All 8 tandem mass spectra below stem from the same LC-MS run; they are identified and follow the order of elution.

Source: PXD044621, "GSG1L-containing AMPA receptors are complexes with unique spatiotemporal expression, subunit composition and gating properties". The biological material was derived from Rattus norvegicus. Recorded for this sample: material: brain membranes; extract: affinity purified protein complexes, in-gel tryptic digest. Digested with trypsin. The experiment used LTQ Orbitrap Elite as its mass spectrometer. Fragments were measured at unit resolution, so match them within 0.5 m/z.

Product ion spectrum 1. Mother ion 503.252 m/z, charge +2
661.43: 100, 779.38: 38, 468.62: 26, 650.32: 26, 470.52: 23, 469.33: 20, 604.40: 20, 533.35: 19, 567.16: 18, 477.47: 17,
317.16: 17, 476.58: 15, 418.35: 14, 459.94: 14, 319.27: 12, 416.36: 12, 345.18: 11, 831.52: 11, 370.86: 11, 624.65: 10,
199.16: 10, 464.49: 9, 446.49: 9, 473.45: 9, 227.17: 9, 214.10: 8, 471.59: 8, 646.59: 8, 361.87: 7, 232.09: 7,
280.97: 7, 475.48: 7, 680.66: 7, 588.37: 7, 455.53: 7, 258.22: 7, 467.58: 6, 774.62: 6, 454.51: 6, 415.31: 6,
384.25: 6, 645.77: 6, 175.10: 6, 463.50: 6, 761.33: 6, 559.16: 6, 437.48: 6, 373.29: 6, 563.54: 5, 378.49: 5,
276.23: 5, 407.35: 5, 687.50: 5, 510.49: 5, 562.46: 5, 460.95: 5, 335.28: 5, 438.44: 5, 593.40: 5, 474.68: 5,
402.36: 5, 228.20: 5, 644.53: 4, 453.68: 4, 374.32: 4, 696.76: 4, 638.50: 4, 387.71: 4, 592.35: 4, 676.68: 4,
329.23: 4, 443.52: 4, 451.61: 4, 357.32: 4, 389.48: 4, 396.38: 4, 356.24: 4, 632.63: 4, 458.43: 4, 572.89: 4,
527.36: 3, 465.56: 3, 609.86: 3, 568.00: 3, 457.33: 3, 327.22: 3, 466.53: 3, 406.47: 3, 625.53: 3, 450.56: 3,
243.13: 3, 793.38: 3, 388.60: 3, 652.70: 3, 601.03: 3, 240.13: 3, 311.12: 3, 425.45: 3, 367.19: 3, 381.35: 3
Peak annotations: 319.27 [y3 +GSR], 418.35 [y4 +V], 533.35 [y5 +D], 604.40 [y6 +A], 661.43 [y7 +G], 416.36 [y9++ +GL], 459.94 [y10++ +S], 232.09 [b3 +SSG], 345.18 [b4 +L], 402.36 [b5 +G], 473.45 [b6 +A], 588.37 [b7 +D], 687.50 [b8 +V], 214.10 [b3-H2O], 327.22 [b4-H2O], 384.25 [b5-H2O], 831.52 [y9 or b10]
Putative peptide: SSGLGADVGSR, probability 0.99
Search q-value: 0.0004 | Precursor neutral mass: 1004.489 Da | Order not shown by the fragments: G9-R11

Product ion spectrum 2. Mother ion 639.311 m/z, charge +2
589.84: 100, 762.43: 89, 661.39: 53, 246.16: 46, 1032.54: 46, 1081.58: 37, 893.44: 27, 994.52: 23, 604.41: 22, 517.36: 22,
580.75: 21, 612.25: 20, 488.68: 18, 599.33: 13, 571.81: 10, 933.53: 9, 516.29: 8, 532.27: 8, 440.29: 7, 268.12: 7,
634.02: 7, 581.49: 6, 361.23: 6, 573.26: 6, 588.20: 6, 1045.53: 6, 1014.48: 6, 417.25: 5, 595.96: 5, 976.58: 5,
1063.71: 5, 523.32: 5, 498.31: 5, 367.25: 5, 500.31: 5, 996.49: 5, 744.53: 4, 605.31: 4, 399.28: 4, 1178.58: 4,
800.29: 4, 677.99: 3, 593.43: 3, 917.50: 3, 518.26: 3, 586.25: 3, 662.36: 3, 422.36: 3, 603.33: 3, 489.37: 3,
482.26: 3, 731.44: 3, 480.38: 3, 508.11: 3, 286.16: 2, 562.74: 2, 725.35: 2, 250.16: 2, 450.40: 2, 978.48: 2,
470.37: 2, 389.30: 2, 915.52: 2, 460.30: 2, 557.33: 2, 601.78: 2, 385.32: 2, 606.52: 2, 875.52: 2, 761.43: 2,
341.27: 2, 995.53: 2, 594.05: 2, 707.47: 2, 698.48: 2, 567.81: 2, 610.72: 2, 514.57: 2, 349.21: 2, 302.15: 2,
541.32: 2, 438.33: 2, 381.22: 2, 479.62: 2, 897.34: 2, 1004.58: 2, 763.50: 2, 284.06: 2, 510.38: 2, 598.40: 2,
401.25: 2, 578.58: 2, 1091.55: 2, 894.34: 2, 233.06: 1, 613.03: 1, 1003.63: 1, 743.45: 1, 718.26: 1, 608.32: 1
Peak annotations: 246.16 [y2 +AR], 361.23 [y3 +D], 460.30 [y4 +V], 517.36 [y5 +G], 604.41 [y6 +S], 661.39 [y7 +G], 762.43 [y8 +T], 893.44 [y9 +M], 994.52 [y10 +T], 1081.58 [y11 +S], 1178.58 [y12 +P], 589.84 [y12++], 385.32 [b4], 516.29 [b5 +M], 917.50 [b10], 1032.54 [b11 +D], 500.31 [y5-NH3], 586.25 [y6-H2O], 976.58 [y10-H2O], 580.75 [y12-H2O++], 367.25 [b4-H2O], 498.31 [b5-H2O], 599.33 [b6-H2O], 1014.48 [b11-H2O], 518.26 [y5 M+1], 605.31 [y6 M+1], 662.36 [y7 M+1], 763.50 [y8 M+1], 894.34 [y9 M+1], 995.53 [y10 M+1]
Putative peptide: VPSTMTGSGVDAR, probability 0.99
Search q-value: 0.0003 | Precursor neutral mass: 1276.607 Da | Order not shown by the fragments: A12-R13

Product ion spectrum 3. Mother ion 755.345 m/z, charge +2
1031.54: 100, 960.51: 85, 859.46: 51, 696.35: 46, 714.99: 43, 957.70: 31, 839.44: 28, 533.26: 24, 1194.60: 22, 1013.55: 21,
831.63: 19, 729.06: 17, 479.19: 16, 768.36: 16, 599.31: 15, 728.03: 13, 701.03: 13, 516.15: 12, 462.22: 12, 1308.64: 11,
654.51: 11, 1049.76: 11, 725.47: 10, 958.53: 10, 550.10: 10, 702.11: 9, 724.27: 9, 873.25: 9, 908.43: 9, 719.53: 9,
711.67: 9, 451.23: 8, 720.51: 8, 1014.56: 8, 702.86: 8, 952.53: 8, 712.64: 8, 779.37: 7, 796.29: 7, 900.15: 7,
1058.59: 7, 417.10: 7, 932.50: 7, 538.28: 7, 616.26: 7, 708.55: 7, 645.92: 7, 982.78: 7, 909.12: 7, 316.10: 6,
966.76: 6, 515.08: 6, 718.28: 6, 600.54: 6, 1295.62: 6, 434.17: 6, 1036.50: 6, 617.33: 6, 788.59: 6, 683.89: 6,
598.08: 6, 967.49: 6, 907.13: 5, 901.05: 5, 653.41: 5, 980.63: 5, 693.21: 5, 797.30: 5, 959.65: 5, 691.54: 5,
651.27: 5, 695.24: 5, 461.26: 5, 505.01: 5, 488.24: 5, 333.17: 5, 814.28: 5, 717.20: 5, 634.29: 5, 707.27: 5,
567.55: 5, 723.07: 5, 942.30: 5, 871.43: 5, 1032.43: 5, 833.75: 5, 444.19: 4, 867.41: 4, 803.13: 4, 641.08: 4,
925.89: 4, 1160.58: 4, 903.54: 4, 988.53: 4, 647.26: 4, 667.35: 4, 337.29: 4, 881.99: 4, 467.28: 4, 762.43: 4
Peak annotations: 333.17 [y3 +SVK], 696.35 [y6 +YAE], 859.46 [y7 +Y], 960.51 [y8 +T], 1031.54 [y9 +A], 1194.60 [y10 +Y], 1308.64 [y11 +N], 316.10 [b3 +SNN], 479.19 [b4 +Y], 550.10 [b5 +A], 651.27 [b6 +T], 814.28 [b7 +Y], 1013.55 [y9-H2O], 461.26 [b4-H2O], 634.29 [b6-NH3], 796.29 [b7-H2O], 451.23 [a4], 462.22 [b4-NH3 or y4], 533.26 [y5 or b5-NH3], 1032.43 [y9 M+1]
Putative peptide: SNNYATYYAESVK, probability 0.99
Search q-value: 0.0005 | Protein's organism: Rattus norvegicus | Precursor neutral mass: 1508.675 Da | Order not shown by the fragments: S1-N2, Y8-E10, S11-K13

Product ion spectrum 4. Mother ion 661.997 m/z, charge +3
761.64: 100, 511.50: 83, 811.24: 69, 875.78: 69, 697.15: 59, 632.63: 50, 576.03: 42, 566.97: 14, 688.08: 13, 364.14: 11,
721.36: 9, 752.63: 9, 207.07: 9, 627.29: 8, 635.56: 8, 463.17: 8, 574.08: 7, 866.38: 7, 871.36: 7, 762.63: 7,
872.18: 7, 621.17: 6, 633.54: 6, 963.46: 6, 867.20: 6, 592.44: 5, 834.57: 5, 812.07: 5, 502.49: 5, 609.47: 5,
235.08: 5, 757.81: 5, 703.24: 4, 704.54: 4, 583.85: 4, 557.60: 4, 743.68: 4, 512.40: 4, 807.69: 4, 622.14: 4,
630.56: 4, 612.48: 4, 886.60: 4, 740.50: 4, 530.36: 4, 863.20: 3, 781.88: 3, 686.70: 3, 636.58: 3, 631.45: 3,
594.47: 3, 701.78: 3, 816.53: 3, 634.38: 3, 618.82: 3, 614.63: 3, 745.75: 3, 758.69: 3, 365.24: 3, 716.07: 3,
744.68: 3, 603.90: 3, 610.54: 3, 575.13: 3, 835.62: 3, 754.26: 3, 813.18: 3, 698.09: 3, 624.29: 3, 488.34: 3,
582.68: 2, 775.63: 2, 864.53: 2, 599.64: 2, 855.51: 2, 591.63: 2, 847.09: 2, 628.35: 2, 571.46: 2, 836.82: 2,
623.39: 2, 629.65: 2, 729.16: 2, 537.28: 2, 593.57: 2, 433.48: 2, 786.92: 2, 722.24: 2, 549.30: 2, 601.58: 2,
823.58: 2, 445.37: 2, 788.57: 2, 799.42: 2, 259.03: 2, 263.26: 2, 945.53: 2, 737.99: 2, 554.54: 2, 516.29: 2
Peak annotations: 511.50 [y9++], 576.03 [y10++ +E], 632.63 [y11++ +I], 697.15 [y12++ +E], 761.64 [y13++ +E], 811.24 [y14++ +V], 875.78 [y15++ +E], 235.08 [b2 +SF], 364.14 [b3 +E], 721.36 [b6 +VEE], 963.46 [b8 +IE], 566.97 [y10-H2O++], 688.08 [y12-H2O++], 752.63 [y13-H2O++], 207.07 [a2], 627.29 [b11-H2O++ or y16-H2O+++], 365.24 [b3 M+1], 722.24 [b6 M+1]
Putative peptide: SFEVEEIEPPNSTPPRR, probability 0.99
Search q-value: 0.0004 | Protein's organism: Rattus norvegicus | Precursor neutral mass: 1982.969 Da | Order not shown by the fragments: S1-F2, P9-R17

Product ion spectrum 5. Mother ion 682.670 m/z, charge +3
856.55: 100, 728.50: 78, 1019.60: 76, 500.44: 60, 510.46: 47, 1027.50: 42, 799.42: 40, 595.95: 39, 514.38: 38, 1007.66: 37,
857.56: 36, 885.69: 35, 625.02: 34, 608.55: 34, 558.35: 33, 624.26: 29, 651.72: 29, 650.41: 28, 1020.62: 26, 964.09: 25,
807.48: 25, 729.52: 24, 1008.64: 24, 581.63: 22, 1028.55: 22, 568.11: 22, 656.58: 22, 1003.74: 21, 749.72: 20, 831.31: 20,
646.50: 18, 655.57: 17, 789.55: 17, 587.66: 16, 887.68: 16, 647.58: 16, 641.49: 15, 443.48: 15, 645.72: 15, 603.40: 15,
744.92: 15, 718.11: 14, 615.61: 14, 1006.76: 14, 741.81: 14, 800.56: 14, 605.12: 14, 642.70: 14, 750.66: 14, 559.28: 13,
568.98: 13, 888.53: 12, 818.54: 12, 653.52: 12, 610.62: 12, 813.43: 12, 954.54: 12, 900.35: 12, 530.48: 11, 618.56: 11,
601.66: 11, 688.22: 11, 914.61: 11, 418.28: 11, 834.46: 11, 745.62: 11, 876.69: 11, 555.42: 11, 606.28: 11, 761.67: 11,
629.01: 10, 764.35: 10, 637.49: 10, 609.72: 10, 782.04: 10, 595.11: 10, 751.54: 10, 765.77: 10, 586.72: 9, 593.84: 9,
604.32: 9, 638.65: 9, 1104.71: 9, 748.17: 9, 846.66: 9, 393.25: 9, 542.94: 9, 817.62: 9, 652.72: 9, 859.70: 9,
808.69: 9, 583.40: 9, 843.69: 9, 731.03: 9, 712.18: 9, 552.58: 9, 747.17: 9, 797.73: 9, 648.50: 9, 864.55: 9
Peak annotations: 558.35 [y4], 728.50 [y6 +GI], 799.42 [y7 +A], 856.55 [y8 +G], 1019.60 [y9 +Y], 510.46 [y9++], 608.55 [y11++ +PV], 885.69 [y16++], 1027.50 [b9], 514.38 [b9++], 595.95 [b10++ +Y], 744.92 [b14++], 813.43 [b7-H2O], 559.28 [y4 M+1], 729.52 [y6 M+1], 800.56 [y7 M+1], 857.56 [y8 M+1], 1020.62 [y9 M+1], 1028.55 [b9 M+1]
Putative peptide: LYSTHNDPVYGAGIYFTK, probability 0.99
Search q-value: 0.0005 | Protein's organism: Rattus norvegicus | Precursor neutral mass: 2044.988 Da | Order not shown by the fragments: L1-Y2, S3-D7, P8-V9, G13-I14, Y15-K18

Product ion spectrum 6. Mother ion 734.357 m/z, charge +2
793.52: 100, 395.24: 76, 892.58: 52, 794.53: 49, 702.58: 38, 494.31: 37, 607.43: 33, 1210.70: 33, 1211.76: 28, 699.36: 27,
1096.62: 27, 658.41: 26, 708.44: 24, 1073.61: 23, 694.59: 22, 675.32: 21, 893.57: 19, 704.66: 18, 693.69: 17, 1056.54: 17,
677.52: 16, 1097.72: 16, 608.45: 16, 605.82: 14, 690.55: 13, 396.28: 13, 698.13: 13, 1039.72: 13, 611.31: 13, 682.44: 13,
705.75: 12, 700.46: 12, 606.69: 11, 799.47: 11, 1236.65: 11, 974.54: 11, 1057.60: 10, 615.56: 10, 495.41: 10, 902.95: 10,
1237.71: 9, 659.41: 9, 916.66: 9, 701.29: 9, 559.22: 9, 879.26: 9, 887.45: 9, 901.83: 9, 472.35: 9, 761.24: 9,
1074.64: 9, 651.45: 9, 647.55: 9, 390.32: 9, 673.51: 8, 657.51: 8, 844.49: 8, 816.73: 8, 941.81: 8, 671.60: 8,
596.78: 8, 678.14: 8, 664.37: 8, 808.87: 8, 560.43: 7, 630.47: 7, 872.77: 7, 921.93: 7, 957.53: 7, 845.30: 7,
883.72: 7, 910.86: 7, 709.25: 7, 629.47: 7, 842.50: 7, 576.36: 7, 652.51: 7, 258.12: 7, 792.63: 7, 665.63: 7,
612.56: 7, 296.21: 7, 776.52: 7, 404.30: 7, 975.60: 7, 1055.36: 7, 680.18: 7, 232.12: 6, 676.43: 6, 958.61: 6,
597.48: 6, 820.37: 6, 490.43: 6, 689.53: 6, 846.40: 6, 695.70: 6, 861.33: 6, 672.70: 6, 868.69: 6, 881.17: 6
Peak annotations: 232.12 [y2 +GR], 395.24 [y3 +Y], 494.31 [y4 +V], 607.43 [y5 +L], 793.52 [y7 +GE], 892.58 [y8 +V], 1039.72 [y9 +M[Oxidation]], 1096.62 [y10 +G], 1210.70 [y11 +N], 258.12 [b2 +AW], 576.36 [b5 +NGM[Oxidation]], 675.32 [b6 +V], 861.33 [b8 +GE], 974.54 [b9 +L], 1073.61 [b10 +V], 1236.65 [b11 +Y], 776.52 [y7-NH3], 559.22 [b5-NH3], 658.41 [b6-NH3], 844.49 [b8-NH3], 957.53 [b9-NH3], 1056.54 [b10-NH3], 396.28 [y3 M+1], 495.41 [y4 M+1], 608.45 [y5 M+1], 659.41 [b6-NH3 M+1], 676.43 [b6 M+1], 794.53 [y7 M+1], 893.57 [y8 M+1], 975.60 [b9 M+1], 1057.60 [b10-NH3 M+1], 1074.64 [b10 M+1], 1097.72 [y10 M+1], 1211.76 [y11 M+1], 1237.71 [b11 M+1]
Putative peptide: AWNGM[Oxidation]VGELVYGR, probability 0.99
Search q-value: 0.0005 | Protein's organism: Rattus norvegicus | Precursor neutral mass: 1466.699 Da | Order not shown by the fragments: A1-W2, G7-E8, G12-R13

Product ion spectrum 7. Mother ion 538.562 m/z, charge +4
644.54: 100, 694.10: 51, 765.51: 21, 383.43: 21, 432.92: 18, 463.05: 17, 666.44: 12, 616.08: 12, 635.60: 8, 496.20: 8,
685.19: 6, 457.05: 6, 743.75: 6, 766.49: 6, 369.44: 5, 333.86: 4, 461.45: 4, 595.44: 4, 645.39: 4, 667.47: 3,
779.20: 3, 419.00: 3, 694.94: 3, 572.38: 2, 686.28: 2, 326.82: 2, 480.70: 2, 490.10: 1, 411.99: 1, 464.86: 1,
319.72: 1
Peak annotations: 572.38 [y10++], 616.08 [y11++ +S], 644.54 [y12++ +G], 694.10 [y13++ +V], 463.05 [y13+++], 743.75 [y14++ +V], 779.20 [y15++ +A], 595.44 [b5], 666.44 [b6 +A], 333.86 [b6++], 765.51 [b7 +V], 383.43 [b7++], 432.92 [b8++ +V], 461.45 [b9++ +G], 635.60 [y12-H2O++], 667.47 [b6 M+1], 766.49 [b7 M+1]
Putative peptide: DRLPLAVVGSNTIIEVNGKR, probability 0.90
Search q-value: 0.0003 | Precursor neutral mass: 2150.219 Da | Order not shown by the fragments: D1-L5, N11-R20

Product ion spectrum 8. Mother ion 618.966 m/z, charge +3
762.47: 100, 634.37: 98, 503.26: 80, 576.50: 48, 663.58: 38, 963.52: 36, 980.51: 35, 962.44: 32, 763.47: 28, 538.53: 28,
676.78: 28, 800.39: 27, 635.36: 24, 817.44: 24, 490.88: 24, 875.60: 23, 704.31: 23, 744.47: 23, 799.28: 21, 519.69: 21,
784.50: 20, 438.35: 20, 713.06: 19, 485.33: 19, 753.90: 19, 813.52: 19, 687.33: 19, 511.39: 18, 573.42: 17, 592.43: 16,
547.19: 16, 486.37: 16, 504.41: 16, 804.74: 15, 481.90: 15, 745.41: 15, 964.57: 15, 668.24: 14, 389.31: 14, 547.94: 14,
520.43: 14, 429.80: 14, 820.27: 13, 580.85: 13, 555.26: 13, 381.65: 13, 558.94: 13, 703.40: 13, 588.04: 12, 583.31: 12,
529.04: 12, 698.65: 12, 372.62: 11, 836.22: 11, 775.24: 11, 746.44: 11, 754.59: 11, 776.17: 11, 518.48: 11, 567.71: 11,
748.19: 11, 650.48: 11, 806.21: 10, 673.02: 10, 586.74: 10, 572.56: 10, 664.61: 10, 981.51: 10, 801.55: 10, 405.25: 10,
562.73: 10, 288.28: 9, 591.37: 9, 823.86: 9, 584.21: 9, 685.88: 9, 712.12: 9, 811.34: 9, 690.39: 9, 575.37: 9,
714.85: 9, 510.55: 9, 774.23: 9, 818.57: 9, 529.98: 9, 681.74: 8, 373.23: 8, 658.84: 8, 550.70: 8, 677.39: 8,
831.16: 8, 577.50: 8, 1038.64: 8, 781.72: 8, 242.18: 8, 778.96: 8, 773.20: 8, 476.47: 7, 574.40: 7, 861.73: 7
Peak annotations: 288.28 [y2 +LR], 389.31 [y3 +T], 503.26 [y4 +N], 634.37 [y5 +M], 762.47 [y6 +Q], 875.60 [y7 +L], 438.35 [y7++], 1038.64 [y8 +Y], 576.50 [y9++ +L], 813.52 [y13++], 704.31 [b6], 817.44 [b7 +L], 980.51 [b8 +Y], 490.88 [b8++], 784.50 [b13++], 485.33 [y4-H2O], 744.47 [y6-H2O], 861.73 [y14-H2O++], 555.26 [b5-H2O], 687.33 [b6-NH3], 962.44 [b8-H2O], 504.41 [y4 M+1], 635.36 [y5 M+1], 763.47 [y6 M+1], 818.57 [b7 M+1], 981.51 [b8 M+1]
Putative peptide: DNTQNMLYLQMNTLR, probability 0.99
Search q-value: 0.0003 | Precursor neutral mass: 1853.876 Da | Order not shown by the fragments: D1-N2, T3-M6, L14-R15